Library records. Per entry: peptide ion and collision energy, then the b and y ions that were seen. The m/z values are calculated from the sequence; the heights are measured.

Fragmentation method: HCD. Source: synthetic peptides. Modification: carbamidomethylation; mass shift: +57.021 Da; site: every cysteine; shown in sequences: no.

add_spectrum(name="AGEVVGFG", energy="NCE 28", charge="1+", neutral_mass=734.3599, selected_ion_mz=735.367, masses=[660.335, 513.267, 478.266, 456.245, 379.198, 357.177, 280.129, 258.108, 223.108, 129.066], heights=[73, 45, 10, 100, 49, 97, 7, 29, 12, 3], ann=["b_7", "b_6", "y_5", "b_5", "y_4", "b_4", "y_3", "b_3", "y_2", "b_2"])

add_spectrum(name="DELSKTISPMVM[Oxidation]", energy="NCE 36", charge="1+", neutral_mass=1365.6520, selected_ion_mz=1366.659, masses=[1251.632, 1201.613, 1102.545, 1009.506, 971.504, 922.474, 874.452, 794.379, 787.420, 693.331, 674.336, 580.247, 573.288, 493.215, 445.193, 396.162, 358.161, 265.122, 245.077, 166.053], heights=[2, 7, 4, 4, 3, 8, 49, 2, 36, 3, 100, 34, 30, 97, 60, 8, 58, 24, 59, 6], ann=["y_11", "b_11", "b_10", "y_9", "b_9", "y_8", "b_8", "y_7", "b_7", "y_6", "b_6", "y_5", "b_5", "y_4", "b_4", "y_3", "b_3", "y_2", "b_2", "y_1"])

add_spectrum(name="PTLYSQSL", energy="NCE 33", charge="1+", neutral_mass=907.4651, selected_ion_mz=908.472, masses=[777.378, 690.346, 562.287, 475.255, 312.192, 199.108], heights=[14, 17, 20, 38, 100, 47], ann=["b_7", "b_6", "b_5", "b_4", "b_3", "b_2"])

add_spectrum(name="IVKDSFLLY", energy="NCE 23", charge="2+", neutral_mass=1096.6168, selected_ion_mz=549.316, masses=[984.540, 916.550, 885.472, 803.466, 690.382, 555.318, 543.314, 458.779, 456.282, 408.249, 402.237, 341.255, 295.165, 213.160, 182.081], heights=[7, 70, 42, 100, 12, 2, 2, 26, 2, 2, 15, 1, 53, 17, 72], ann=["y_8", "b_8", "y_7", "b_7", "b_6", "y_4", "b_5", "b_8^2", "b_4", "y_3", "b_7^2", "b_3", "y_2", "b_2", "y_1"])

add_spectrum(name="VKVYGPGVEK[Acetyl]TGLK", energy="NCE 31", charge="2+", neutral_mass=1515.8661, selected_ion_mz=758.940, masses=[1289.710, 1200.662, 1190.642, 1027.578, 970.557, 873.504, 816.483, 800.466, 717.414, 709.406, 595.824, 588.372, 547.324, 514.293, 490.302, 485.782, 418.266, 327.239, 317.218, 260.197, 228.171, 147.113], heights=[61, 2, 100, 91, 66, 7, 4, 2, 19, 25, 4, 14, 7, 6, 9, 11, 9, 34, 7, 9, 48, 18], ann=["y_12", "b_11", "y_11", "y_10", "y_9", "y_8", "y_7", "b_8", "y_6", "y_13^2", "y_11^2", "y_5", "b_5", "y_10^2", "b_4", "y_9^2", "y_4", "b_3", "y_3", "y_2", "b_2", "y_1"])

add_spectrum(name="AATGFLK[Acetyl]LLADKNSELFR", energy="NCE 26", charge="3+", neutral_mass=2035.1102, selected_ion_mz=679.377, masses=[1192.632, 1079.548, 983.044, 947.525, 897.001, 893.484, 868.491, 794.956, 765.389, 738.414, 653.362, 651.346, 596.820, 561.303, 540.278, 504.759, 447.246, 244.129, 175.119, 143.081], heights=[3, 8, 11, 84, 100, 4, 41, 54, 4, 39, 14, 9, 13, 2, 14, 3, 3, 8, 2, 14], ann=["y_10", "y_9", "y_17^2", "y_16^2", "y_15^2", "y_7", "y_14^2", "y_13^2", "y_6", "y_12^2", "y_11^2", "y_5", "y_10^2", "b_6", "y_9^2", "y_8^2", "y_7^2", "b_3", "y_1", "b_2"])

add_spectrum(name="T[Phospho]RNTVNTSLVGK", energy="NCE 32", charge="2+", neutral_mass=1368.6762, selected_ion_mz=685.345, masses=[1223.578, 1166.557, 1067.488, 1032.568, 918.525, 817.478, 718.409, 604.366, 594.838, 503.319, 416.287, 303.203, 204.134, 147.113], heights=[3, 2, 3, 6, 3, 3, 7, 7, 39, 8, 10, 47, 100, 20], ann=["b_11", "b_10", "b_9", "y_10", "y_9", "y_8", "y_7", "y_6", "y_11^2", "y_5", "y_4", "y_3", "y_2", "y_1"])

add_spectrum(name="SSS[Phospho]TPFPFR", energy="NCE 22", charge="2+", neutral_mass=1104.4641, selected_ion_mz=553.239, masses=[931.407, 764.409, 687.239, 663.361, 566.309, 509.723, 466.207, 443.117, 419.240, 382.708, 342.070, 332.184, 322.187, 175.119, 175.071], heights=[12, 11, 4, 100, 8, 2, 1, 3, 37, 3, 4, 20, 2, 3, 16], ann=["y_7", "y_6", "b_6", "y_5", "y_4", "y_8^2", "y_7^2", "b_4", "y_3", "y_6^2", "b_3", "y_5^2", "y_2", "y_1", "b_2"])

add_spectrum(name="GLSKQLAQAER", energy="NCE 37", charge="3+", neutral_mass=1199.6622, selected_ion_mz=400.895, masses=[815.437, 698.420, 687.378, 627.382, 574.294, 514.298, 503.257, 472.270, 386.240, 375.199, 344.193, 314.195, 304.162, 258.145, 257.653, 252.132, 175.119, 171.113], heights=[32, 2, 38, 11, 51, 38, 85, 2, 9, 77, 30, 2, 23, 3, 1, 2, 100, 27], ann=["y_7", "b_7", "y_6", "b_6", "y_5", "b_5", "y_4", "y_8^2", "b_4", "y_3", "y_6^2", "b_6^2", "y_2", "b_3", "b_5^2", "y_4^2", "y_1", "b_2"])

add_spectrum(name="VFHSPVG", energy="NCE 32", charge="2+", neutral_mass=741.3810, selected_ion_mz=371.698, masses=[667.356, 643.320, 568.288, 471.235, 384.203, 359.193, 284.648, 272.160, 247.144, 236.121, 175.108], heights=[3, 3, 35, 100, 62, 6, 24, 10, 5, 17, 11], ann=["b_6", "y_6", "b_5", "b_4", "b_3", "y_4", "b_5^2", "y_3", "b_2", "b_4^2", "y_2"])

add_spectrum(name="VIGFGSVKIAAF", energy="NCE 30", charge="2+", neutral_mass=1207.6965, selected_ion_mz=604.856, masses=[1109.635, 1043.625, 996.551, 972.588, 939.530, 901.551, 792.461, 788.466, 735.440, 660.372, 648.408, 561.303, 555.321, 549.340, 522.316, 498.779, 486.797, 470.269, 417.250, 308.160, 270.181, 237.123, 213.160, 166.086], heights=[4, 10, 100, 12, 12, 5, 32, 2, 7, 3, 5, 1, 7, 11, 1, 1, 2, 1, 3, 2, 23, 14, 43, 27], ann=["y_11", "b_11", "y_10", "b_10", "y_9", "b_9", "y_8", "b_8", "y_7", "b_7", "y_6", "b_6", "y_11^2", "y_5", "b_11^2", "y_10^2", "b_10^2", "y_9^2", "b_4", "y_3", "b_3", "y_2", "b_2", "y_1"])

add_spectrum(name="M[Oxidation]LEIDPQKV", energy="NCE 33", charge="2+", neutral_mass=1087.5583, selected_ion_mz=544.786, masses=[941.530, 843.392, 828.446, 699.404, 618.280, 586.320, 503.253, 471.293, 390.169, 374.240, 261.127, 246.181, 118.086], heights=[8, 3, 29, 19, 13, 19, 7, 100, 47, 3, 55, 47, 10], ann=["y_8", "b_7", "y_7", "y_6", "b_5", "y_5", "b_4", "y_4", "b_3", "y_3", "b_2", "y_2", "y_1"])

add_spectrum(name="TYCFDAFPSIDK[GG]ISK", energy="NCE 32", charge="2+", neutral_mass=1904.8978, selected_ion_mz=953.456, masses=[1641.794, 1481.763, 1334.695, 1219.668, 1148.631, 1001.563, 905.350, 904.510, 817.478, 758.281, 704.394, 687.244, 589.367, 501.285, 425.149, 347.229, 265.118, 234.145, 147.113], heights=[4, 11, 14, 14, 25, 100, 1, 7, 4, 3, 12, 3, 13, 2, 13, 3, 10, 6, 2], ann=["y_13", "y_12", "y_11", "y_10", "y_9", "y_8", "b_7", "y_7", "y_6", "b_6", "y_5", "b_5", "y_4", "y_8^2", "b_3", "y_3", "b_2", "y_2", "y_1"])